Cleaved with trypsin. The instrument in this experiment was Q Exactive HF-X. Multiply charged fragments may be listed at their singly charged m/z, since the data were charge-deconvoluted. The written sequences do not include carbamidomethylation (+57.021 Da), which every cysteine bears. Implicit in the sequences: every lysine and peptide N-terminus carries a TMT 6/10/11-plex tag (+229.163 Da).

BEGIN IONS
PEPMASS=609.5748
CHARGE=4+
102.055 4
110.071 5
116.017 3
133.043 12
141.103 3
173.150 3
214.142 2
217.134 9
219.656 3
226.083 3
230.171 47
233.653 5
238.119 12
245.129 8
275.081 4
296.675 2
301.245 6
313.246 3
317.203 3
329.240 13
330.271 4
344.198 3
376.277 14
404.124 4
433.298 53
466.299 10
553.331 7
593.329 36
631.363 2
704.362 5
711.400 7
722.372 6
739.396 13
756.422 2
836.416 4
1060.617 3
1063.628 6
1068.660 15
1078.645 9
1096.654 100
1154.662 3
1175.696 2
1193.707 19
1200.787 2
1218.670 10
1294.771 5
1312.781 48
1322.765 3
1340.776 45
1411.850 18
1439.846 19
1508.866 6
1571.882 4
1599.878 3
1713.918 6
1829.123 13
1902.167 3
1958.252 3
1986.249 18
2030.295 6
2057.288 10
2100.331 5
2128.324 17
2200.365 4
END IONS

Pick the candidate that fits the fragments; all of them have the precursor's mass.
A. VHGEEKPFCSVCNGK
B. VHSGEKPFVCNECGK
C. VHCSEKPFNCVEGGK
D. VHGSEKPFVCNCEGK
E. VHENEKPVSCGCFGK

The answer is B. Matches (b and y ions) = 5 for A, 16 for B, 5 for C, 14 for D and 5 for E.

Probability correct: 99%
Assignments: y(1) +K = 376.277 | y(2) +G = 433.298 | y(3) +C = 593.329 | y(4) +E = 722.372 | y(5) +N = 836.416 | b(1) +V = 329.240 | b(2) +H = 466.299 | b(2)++ = 233.653 | b(3) +S = 553.331 | b(5) +GE = 739.396 | b(6) +K = 1096.654 | b(7) +P = 1193.707 | b(8) +F = 1340.776 | b(9) +V = 1439.846 | b(10) +C = 1599.878 | b(11) +N = 1713.918 | y(4)-H2O = 704.362 | b(4)-H2O++ = 296.675 | b(6)-H2O = 1078.645 | b(7)-H2O = 1175.696 | b(8)-H2O = 1322.765 | a(1) = 301.245 | a(5) = 711.400 | a(6) = 1068.660 | a(8) = 1312.781 | a(9) = 1411.850 | a(10) = 1571.882 | int PF-CO = 217.134 | int PF = 245.129 | int CN = 275.081 | int PFV = 344.198 | int CNE = 404.124 | int SGEK = 631.363 | Imm-E = 102.055 | Imm-H = 110.071 | Imm-C(cam) = 133.043 | tag ion = 230.171